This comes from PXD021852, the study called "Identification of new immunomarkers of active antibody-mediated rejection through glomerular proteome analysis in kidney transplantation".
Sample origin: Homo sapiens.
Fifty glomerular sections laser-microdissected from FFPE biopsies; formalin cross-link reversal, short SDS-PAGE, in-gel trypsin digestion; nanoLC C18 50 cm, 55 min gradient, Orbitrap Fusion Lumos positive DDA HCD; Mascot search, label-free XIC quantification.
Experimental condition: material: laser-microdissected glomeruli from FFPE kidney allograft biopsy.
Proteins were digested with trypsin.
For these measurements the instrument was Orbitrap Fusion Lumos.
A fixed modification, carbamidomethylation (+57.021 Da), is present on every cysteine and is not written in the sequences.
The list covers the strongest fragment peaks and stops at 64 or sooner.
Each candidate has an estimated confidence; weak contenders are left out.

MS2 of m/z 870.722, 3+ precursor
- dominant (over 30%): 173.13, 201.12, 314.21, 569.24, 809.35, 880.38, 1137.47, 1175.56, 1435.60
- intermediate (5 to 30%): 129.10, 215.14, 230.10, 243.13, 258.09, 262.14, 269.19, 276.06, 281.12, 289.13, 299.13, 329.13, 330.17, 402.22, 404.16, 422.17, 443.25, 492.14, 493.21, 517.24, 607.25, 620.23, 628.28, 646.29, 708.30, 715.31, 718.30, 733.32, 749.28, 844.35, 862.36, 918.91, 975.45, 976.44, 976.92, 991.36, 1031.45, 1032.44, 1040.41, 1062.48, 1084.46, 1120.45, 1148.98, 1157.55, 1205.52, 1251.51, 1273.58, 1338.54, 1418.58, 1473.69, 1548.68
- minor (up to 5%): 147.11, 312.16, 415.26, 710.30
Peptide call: SLLESEDCKLPSNPCATTNACDK, 0.99
Bonds covered: 18 of 22
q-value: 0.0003
Protein: Keratin, type I cuticular Ha3-I (KRT33A, O76009)
Taxon: Homo sapiens
Precursor neutral mass: 2609.144 Da
Fragment matches: 129.10 [y1-H2O], 147.11 [y1], 173.13 [a2], 201.12 [b2], 215.14 [internal LE-CO], 230.10 [internal PC-CO], 243.13 [internal LE], 258.09 [internal PC], 262.14 [y2], 276.06 [internal DC], 281.12 [internal PSN-H2O], 289.13 [internal CK], 299.13 [internal PSN], 312.16 [internal LES-H2O], 314.21 [b3], 329.13 [internal PCA], 330.17 [internal LES], 402.22 [internal CKL], 404.16 [y3-H2O], 415.26 [a4], 422.17 [y3], 443.25 [b4], 492.14 [internal SEDC], 493.21 [y4], 517.24 [internal DCKL], 569.24 [y10^2+], 607.25 [y5], 708.30 [y6], 718.30 [y13^2+], 809.35 [y7], 880.38 [y8], 918.91 [y16^2+], 1040.41 [y9], 1062.48 [b9], 1084.46 [y19^2+], 1120.45 [y10-NH3], 1137.47 [y10], 1148.98 [y20^2+], 1157.55 [b10-H2O], 1175.56 [b10], 1205.52 [y21^2+], 1251.51 [y11], 1338.54 [y12], 1418.58 [y13-NH3], 1435.60 [y13], 1473.69 [b13], 1548.68 [y14]